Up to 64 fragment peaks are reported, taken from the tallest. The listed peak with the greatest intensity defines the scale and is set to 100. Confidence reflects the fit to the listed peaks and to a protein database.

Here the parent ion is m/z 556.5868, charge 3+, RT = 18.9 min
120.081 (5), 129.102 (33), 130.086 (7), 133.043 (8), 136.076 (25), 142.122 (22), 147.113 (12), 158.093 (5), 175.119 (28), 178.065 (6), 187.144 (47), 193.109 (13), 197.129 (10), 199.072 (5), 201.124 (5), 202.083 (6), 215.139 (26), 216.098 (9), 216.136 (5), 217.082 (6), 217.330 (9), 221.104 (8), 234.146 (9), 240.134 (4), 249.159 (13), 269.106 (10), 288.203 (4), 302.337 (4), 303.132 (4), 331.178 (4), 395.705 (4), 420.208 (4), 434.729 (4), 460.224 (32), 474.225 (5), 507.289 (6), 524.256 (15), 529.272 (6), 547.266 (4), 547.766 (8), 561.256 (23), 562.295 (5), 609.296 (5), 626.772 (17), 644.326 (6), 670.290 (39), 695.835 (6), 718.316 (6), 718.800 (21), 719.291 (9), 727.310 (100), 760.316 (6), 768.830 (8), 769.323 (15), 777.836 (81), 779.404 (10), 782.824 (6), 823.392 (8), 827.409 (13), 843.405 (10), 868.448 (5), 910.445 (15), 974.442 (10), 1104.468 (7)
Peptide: ITNSMSDEEAVCRGR (confidence 99%)
PTMs: none
Monoisotopic mass: 1666.7403 Da
Error: -1.0 ppm
Intensity explained: 55%
Backbone bonds with an ion: 9 of 14
Precursor neutral mass: 1666.739 Da
Assignments: 158.093 y1-NH3, 175.119 y1, 187.144 a2, 197.129 b2-H2O, 202.083 internal NS, 215.139 b2, 216.098 internal TN, 303.132 internal TNS, 331.178 y6++, 395.705 y7++, 460.224 y8++, 474.225 y4-NH3, 561.256 y10++, 626.772 y11++, 644.326 y6-NH3, 670.290 y12++, 727.310 y13++, 768.830 y14-H2O++, 769.323 y14-NH3++, 777.836 y14++, 1104.468 y10-NH3

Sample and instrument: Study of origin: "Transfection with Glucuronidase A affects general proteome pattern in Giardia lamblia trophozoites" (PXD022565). The specimen is from Giardia duodenalis assemblage B. The sample: strain: WBC6; material: trophozoites; genotype: wild type (untransfected); medium: modified TYI-S-33. Protease for the digest: trypsin. The instrument was Q Exactive HF, and the fragmentation method was HCD.